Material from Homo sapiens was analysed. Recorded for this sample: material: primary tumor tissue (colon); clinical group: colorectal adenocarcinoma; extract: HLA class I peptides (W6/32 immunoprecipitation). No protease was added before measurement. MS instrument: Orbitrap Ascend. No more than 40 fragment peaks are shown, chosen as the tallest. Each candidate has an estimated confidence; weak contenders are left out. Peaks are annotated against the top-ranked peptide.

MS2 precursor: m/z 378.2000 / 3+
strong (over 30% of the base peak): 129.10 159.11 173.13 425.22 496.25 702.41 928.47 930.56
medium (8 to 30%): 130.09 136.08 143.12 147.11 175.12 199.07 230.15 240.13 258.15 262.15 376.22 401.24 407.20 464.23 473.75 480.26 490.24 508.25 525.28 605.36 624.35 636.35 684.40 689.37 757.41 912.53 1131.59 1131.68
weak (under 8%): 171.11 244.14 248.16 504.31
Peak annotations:
147.11: y1
248.16: y2
376.22: y3
504.31: y4
605.36: y5
702.41: y6
473.75: y8 2+
129.10: y1-H2O
130.09: y1-NH3
230.15: y2-H2O
684.40: y6-H2O
928.47: y8-H2O
159.11: a2
Candidate peptides:
* SVEDPTKQTK 99%
Matched intensity: 45%
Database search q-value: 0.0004
From protein: Sorting nexin-33 (SNX33, Q8WV41)
Taxon: Homo sapiens
Residues whose order the peaks leave open: S1-V2, E3-D4
Apparently also in the isolation window: RSYTKAYSR (3+), giving y1 175.12, b2 244.14, y2 262.15, b3 407.20, y3 425.22, y4 496.25, b4 508.25, y5 624.35, b5 636.35